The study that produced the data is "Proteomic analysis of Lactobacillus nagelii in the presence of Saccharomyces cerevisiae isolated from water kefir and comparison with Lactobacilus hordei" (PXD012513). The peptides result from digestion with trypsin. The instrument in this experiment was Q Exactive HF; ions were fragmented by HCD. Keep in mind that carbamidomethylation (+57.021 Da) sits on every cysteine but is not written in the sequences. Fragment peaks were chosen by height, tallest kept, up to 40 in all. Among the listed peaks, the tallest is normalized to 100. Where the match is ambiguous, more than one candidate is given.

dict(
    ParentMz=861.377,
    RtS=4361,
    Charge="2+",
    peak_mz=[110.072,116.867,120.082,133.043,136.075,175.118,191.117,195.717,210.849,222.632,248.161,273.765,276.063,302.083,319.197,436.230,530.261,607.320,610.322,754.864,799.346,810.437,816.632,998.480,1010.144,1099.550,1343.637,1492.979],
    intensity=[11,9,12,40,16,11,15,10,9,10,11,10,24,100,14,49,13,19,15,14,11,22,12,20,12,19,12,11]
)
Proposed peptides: {"AFCDETGMSIYQATK": "99%"}
Modified residues: only the fixed ones | Calculated monoisotopic mass: 1720.7437 Da | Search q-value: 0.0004 | Taxon: Liquorilactobacillus hordei
Fragment matches: 248.161 y(2) +TK, 319.197 y(3) +A, 610.322 y(5) +YQ, 810.437 y(7) +SI, 1099.550 y(10) +TGM, 1343.637 y(12) +DE, 191.117 a(2), 120.082 imm F, 133.043 imm C(cam), 136.075 imm Y